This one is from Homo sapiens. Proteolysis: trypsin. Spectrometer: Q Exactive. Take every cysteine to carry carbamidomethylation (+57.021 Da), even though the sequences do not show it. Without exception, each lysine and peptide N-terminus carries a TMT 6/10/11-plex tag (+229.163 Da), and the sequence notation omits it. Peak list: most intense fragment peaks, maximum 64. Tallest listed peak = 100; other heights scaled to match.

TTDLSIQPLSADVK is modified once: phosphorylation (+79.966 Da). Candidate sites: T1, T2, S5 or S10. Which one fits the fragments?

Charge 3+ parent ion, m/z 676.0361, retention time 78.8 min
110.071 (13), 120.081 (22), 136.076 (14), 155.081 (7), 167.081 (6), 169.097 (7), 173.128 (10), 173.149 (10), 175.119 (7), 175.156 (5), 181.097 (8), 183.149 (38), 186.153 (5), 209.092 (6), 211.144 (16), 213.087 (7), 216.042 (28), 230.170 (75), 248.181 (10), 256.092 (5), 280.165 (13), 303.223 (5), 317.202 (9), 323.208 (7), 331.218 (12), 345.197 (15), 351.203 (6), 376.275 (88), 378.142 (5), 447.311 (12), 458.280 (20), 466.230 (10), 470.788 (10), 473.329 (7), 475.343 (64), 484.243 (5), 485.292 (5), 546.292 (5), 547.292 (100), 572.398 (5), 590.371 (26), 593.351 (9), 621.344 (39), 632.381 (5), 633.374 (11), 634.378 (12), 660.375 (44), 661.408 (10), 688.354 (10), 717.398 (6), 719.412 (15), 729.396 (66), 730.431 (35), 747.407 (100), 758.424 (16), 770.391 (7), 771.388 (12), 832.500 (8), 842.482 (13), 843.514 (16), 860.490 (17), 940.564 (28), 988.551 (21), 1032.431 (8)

Site assignment: S10 (TTDLSIQPLS[+79.9663]ADVK). b5 at 747.407, b6 at 860.490 and b7 at 988.551 can be matched with the modification on S10, but not with it on S5. When tested against b3 at 547.292, b4 at 660.375 and b5 at 747.407, the placement at S10 holds and the placement at T2 does not. Ion(s) b3 at 547.292, b4 at 660.375 and b5 at 747.407: match for S10, no match for T1.

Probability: 0.99
Peak assignments:
183.149	internal PL-CO
211.144	internal PL
230.170	tag ion
303.223	a1
331.218	b1
376.275	y1
378.142	internal PLS[+79.9663]
470.788	y7-H3PO4++
475.343	y2
547.292	b3
590.371	y3
632.381	a4
660.375	b4
661.408	y4
719.412	a5
729.396	b5-H2O
730.431	y5-H3PO4
747.407	b5
832.500	a6
842.482	b6-H2O
843.514	y6-H3PO4
860.490	b6
940.564	y7-H3PO4
988.551	b7